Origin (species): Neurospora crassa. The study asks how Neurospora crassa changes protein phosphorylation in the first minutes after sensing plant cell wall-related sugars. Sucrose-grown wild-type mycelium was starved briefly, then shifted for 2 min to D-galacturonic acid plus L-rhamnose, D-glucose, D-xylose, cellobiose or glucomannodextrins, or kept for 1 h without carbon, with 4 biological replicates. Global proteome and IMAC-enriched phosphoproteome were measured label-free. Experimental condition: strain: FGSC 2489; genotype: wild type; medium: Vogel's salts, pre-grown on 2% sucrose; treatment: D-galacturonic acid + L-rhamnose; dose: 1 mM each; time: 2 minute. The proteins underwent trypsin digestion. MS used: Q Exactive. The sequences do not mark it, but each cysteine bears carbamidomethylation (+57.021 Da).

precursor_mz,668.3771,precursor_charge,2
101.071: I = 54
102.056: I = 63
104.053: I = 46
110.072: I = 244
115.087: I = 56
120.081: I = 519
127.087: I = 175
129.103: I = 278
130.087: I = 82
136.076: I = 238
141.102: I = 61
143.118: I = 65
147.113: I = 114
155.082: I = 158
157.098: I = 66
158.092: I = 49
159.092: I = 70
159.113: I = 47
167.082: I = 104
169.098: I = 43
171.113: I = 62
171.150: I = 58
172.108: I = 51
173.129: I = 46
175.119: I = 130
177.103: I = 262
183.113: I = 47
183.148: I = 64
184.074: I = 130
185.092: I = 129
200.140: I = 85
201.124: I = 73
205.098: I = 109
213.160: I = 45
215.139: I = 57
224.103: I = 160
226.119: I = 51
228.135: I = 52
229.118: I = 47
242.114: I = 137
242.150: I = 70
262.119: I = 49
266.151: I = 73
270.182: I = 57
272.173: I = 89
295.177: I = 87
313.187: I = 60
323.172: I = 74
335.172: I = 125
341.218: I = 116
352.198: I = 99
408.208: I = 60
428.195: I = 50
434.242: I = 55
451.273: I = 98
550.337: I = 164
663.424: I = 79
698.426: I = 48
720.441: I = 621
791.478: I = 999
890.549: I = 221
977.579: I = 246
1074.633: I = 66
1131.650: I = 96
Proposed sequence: GFGPSVAGIVVYR(me) (45%)
Explained peaks:
352.198  y2
451.273  y3
550.337  y4
663.424  y5
720.441  y6
791.478  y7
890.549  y8
977.579  y9
1074.633  y10
1131.650  y11
205.098  b2
262.119  b3
172.108  y1-NH3
335.172  y2-NH3
434.242  y3-NH3
428.195  b5-H2O
177.103  a2
127.087  internal GP-CO
143.118  internal VA-CO
155.082  internal GP
157.098  internal PS-CO
167.082  internal PS-H2O
171.113  internal VA
185.092  internal PS
213.160  internal IV
224.103  internal GPS-H2O
228.135  internal VAG
242.114  internal GPS
242.150  internal AGI
270.182  internal GIV
341.218  internal VAGI
120.081  immonium F
136.076  immonium Y